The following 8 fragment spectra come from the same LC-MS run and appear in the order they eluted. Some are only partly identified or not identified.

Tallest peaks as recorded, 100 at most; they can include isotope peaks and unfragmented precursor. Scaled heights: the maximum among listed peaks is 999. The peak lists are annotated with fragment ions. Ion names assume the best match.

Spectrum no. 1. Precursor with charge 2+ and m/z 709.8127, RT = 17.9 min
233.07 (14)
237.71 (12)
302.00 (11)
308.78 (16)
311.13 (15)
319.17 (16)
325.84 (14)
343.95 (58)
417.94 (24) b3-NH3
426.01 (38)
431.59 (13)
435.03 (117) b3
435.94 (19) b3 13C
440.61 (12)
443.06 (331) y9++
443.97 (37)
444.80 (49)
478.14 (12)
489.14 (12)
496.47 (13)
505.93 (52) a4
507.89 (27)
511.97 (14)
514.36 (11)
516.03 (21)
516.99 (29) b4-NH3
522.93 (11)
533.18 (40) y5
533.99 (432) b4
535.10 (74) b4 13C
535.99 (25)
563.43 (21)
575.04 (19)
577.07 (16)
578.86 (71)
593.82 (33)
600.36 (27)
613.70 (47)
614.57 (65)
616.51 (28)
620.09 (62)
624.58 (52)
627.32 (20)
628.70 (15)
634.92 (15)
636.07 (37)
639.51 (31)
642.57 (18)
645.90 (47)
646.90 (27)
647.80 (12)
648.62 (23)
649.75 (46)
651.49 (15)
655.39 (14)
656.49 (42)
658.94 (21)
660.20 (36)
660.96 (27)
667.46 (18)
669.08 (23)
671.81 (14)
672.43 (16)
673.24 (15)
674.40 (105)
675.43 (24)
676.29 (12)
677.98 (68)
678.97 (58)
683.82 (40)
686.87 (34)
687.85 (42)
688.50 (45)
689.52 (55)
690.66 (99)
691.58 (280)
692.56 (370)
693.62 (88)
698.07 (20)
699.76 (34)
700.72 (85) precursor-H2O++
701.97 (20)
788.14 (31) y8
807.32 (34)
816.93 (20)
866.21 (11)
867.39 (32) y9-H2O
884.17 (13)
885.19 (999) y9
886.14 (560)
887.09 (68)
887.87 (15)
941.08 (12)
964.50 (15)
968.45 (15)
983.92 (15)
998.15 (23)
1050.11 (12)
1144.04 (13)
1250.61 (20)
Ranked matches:
1) C(cam)NC(cam)VPPGTSGNQK | 99%
Order taken from the database: C1-C3, P6-T8, S9-K13

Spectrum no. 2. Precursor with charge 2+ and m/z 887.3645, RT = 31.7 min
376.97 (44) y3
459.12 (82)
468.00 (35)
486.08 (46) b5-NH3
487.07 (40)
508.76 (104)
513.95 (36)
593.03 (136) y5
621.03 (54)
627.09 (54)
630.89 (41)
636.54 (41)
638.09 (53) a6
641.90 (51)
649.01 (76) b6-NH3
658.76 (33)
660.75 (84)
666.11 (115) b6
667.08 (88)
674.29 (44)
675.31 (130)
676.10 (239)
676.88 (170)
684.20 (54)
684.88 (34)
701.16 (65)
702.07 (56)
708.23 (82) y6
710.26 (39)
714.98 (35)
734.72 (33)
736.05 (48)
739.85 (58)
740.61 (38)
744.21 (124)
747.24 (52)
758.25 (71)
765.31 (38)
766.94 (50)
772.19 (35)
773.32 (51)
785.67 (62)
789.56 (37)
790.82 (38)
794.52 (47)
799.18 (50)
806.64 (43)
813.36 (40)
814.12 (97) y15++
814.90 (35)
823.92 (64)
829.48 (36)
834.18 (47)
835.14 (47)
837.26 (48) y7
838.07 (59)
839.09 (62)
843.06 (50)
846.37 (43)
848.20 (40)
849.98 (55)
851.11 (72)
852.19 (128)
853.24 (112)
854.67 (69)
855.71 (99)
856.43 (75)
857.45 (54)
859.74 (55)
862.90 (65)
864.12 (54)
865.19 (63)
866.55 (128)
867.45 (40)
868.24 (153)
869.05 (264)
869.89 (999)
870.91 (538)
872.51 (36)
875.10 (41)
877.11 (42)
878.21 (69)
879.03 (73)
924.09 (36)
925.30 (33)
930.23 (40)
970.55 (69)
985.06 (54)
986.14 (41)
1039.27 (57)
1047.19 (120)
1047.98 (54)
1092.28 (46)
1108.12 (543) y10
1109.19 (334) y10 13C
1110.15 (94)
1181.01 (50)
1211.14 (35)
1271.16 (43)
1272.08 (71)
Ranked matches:
1) FPSGNYPSSEDSESDR | 99%
Order taken from the database: P2-Y6, P7-S9, S12-E13, S14-R16

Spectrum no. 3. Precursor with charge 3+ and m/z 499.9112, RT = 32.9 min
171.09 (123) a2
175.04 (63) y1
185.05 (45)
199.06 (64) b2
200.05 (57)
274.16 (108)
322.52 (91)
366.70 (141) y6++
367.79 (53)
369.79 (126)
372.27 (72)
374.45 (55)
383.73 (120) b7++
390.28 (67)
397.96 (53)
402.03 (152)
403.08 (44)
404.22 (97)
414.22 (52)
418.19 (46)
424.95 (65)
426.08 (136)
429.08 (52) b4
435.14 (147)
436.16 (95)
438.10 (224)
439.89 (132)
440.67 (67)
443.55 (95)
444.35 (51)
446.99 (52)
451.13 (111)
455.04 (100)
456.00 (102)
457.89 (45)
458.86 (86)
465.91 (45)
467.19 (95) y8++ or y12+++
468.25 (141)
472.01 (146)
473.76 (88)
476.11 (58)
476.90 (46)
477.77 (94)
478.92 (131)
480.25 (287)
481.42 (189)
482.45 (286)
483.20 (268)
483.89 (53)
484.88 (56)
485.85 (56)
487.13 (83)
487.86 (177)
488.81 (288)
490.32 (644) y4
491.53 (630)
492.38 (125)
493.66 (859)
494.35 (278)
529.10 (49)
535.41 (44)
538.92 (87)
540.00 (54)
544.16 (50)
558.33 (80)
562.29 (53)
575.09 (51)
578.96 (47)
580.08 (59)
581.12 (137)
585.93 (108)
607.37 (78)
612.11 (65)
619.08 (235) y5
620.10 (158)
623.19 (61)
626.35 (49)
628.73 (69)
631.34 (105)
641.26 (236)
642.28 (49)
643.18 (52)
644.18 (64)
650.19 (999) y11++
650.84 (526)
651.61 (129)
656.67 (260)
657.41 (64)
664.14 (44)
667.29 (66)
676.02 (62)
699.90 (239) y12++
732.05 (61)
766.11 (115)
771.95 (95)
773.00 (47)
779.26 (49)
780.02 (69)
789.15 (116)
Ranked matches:
1) VVDDHSIIEDEAR | 99%
Order taken from the database: H5-I7, D10-A12

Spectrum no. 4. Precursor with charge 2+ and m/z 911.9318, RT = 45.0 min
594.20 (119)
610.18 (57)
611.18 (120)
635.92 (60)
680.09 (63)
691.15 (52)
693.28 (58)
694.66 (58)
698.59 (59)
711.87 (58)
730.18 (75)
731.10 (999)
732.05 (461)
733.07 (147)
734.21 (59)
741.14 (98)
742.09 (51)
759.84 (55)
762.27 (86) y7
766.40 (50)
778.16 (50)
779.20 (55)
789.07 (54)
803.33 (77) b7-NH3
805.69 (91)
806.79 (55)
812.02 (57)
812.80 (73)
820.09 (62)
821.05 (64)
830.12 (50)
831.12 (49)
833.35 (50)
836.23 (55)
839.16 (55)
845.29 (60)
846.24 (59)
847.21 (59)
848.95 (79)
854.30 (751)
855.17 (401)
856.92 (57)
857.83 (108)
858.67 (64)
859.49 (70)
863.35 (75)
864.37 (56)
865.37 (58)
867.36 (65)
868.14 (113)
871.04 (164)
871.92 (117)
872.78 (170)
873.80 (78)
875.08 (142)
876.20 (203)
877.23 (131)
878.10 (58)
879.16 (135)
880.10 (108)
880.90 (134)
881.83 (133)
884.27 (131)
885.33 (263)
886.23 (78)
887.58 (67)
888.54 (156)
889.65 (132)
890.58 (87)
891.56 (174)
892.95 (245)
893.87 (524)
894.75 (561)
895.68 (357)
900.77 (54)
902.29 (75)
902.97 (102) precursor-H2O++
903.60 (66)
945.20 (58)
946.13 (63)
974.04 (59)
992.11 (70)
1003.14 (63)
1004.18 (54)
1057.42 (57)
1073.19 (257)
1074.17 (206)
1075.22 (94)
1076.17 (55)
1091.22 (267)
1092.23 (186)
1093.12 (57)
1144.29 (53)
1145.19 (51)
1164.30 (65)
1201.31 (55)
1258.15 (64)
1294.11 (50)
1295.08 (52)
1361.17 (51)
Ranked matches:
1) KFADNEDLQAEWASAK | 90%
Order taken from the database: K1-Q9, A10-K16

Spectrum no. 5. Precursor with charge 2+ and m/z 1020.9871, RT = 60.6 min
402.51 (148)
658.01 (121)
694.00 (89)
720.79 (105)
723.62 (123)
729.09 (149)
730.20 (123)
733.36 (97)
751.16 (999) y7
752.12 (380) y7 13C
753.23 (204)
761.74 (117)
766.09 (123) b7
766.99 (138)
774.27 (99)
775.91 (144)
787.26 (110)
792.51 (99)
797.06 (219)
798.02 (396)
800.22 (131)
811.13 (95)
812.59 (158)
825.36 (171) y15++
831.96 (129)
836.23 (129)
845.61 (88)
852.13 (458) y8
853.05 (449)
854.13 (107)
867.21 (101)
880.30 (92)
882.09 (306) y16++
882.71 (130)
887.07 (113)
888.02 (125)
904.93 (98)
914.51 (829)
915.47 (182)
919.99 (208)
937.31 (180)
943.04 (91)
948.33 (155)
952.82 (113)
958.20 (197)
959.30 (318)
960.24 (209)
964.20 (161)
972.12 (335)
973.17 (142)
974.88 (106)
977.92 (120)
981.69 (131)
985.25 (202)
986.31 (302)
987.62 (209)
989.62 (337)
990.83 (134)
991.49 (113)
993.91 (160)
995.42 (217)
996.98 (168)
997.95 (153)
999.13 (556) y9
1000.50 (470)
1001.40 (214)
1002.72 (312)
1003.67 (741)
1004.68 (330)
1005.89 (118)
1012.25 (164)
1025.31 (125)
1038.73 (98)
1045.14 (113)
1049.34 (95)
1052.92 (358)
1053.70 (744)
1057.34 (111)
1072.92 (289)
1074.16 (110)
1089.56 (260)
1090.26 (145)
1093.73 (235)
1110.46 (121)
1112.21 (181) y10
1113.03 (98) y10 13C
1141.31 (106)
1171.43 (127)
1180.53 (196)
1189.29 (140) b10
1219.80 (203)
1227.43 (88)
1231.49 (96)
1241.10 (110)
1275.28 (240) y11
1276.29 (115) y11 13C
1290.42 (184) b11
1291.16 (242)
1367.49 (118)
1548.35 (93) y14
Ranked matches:
1) YDLTTGDYLFTPAGDVHR | 90%
Order taken from the database: Y1-D2, T5-D7, P12-R18

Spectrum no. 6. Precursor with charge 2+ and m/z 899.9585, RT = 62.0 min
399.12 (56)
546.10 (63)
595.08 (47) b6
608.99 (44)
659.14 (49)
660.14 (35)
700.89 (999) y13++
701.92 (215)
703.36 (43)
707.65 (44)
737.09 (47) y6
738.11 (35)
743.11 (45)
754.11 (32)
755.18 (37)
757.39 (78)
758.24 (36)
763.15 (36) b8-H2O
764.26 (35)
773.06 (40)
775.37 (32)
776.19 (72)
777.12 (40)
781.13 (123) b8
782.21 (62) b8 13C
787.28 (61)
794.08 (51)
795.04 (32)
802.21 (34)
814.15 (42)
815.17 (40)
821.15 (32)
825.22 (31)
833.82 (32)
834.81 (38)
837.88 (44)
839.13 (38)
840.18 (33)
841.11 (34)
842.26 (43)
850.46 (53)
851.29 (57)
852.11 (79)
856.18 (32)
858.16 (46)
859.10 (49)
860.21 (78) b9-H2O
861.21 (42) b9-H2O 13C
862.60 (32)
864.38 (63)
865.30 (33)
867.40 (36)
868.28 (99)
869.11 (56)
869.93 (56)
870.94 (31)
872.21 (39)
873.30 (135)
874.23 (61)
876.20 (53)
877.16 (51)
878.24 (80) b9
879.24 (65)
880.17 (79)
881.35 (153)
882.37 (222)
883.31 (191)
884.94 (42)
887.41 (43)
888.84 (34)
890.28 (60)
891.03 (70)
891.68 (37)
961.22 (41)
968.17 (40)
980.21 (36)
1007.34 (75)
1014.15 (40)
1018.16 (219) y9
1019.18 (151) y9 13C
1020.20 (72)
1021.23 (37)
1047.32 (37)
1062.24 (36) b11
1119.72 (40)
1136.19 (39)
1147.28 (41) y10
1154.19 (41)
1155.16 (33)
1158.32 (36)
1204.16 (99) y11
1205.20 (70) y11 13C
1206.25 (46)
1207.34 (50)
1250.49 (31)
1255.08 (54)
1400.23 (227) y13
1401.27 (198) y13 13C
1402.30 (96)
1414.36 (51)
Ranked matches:
1) GDLLPVGEPALMM(ox)SPQK | 55%
2) GDLLPVGEPALM(ox)MSPQK | 45%
Too few site-determining ions to place the modification firmly.

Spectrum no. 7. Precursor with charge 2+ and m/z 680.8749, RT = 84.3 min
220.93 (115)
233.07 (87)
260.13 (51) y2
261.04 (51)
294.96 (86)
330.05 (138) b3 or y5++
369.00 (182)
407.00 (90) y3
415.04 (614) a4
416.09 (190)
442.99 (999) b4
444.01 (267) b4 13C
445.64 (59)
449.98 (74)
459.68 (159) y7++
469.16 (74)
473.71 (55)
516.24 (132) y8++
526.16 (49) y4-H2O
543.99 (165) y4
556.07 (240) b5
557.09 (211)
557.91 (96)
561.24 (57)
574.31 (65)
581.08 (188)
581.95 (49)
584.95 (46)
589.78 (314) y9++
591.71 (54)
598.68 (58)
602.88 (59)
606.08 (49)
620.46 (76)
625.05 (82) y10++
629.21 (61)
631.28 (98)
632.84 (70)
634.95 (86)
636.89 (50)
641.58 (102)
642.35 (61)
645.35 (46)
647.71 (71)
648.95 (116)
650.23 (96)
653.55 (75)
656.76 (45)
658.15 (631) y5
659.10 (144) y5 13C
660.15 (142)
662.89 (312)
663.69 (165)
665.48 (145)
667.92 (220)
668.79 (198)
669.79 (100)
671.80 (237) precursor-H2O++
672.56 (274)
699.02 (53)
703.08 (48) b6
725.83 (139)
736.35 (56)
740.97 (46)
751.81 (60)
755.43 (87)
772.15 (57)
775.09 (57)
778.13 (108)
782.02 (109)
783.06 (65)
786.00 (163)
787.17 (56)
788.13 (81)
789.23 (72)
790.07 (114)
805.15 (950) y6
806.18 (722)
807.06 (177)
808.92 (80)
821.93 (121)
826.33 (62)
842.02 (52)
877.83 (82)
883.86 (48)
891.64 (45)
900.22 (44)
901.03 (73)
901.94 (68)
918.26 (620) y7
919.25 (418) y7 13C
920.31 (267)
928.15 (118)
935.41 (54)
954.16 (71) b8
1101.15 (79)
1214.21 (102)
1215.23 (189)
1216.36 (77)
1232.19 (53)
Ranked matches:
1) (pyro)-QAFILFNHFLK | 99%
Order taken from the database: L10-K11

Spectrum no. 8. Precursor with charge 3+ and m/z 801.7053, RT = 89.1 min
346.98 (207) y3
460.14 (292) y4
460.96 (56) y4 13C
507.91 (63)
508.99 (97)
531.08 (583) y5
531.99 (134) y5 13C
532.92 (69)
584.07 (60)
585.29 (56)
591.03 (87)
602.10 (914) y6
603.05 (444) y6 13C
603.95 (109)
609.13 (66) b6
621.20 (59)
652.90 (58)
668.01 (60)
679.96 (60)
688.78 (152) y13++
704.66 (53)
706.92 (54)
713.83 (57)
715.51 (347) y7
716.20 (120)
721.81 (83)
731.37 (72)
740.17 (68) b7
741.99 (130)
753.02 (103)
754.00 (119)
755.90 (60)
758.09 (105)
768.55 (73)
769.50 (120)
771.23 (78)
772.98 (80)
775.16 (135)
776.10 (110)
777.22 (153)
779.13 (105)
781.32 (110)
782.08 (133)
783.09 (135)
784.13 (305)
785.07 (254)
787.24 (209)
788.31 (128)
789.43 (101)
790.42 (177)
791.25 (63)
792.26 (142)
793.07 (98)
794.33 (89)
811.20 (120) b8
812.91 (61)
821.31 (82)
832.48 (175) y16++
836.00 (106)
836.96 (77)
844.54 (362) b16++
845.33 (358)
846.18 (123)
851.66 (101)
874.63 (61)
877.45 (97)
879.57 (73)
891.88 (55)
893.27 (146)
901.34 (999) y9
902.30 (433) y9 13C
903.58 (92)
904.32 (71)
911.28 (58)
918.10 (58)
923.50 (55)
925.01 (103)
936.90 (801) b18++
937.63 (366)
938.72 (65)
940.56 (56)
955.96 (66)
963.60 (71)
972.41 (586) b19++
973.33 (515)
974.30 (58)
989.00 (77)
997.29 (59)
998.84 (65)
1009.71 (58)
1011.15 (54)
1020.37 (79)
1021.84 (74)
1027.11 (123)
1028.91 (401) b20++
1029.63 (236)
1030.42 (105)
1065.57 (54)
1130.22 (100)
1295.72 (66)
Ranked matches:
1) GFGFVTMASETEMNDAIAALDGR | 99%
Order taken from the database: G1-T6, S9-E10, T11-N14, D15-A16, D21-R23

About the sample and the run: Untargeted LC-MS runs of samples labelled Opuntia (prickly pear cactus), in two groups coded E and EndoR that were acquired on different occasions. enzyme=trypsin. Dissociation method: CID. Low-resolution MS/MS; allow 0.5 m/z on fragment masses.